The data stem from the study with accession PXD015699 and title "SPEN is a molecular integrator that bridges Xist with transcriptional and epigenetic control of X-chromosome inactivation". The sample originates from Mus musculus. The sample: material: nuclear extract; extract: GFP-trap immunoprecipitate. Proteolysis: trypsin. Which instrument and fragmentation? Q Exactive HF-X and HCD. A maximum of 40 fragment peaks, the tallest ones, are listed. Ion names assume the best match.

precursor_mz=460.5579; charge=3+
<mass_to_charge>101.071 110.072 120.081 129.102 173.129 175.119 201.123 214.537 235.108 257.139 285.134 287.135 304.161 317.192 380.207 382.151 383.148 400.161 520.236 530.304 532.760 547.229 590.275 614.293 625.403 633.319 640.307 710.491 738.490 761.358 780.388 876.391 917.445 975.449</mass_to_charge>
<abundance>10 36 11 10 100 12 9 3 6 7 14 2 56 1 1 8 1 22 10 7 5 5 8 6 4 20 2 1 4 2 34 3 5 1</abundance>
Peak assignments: 173.13 = a2, 304.16 = y2, 110.07 = H immonium, 780.39 = y6, 400.16 = internal DFH, 633.32 = y5, 285.13 = internal FH, 175.12 = y1, 120.08 = F immonium, 520.24 = y4, 201.12 = b2, 590.28 = y9^2+, 257.14 = internal FH-CO, 917.45 = y7, 547.23 = internal DFHF, 532.76 = y8^2+, 287.14 = y2-NH3
Peptide: TVDFHFLTDER (very strong)
Molecular formula: C62H90N16O20; Theoretical neutral mass: 1378.6517 Da; Share of listed intensity explained: 84%; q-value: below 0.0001; From protein: Targeting protein for Xklp2 (Tpx2, A2APB8); Residues: 259-269; Protein's organism: Mus musculus; Neutral mass: 1378.652 Da
Likely interfering peptide: LRELLIIGGVAAR, charge 3, m/z 460.96; its peaks: 317.19 = y3, 530.30 = y6, 625.40 = b5, 738.49 = b6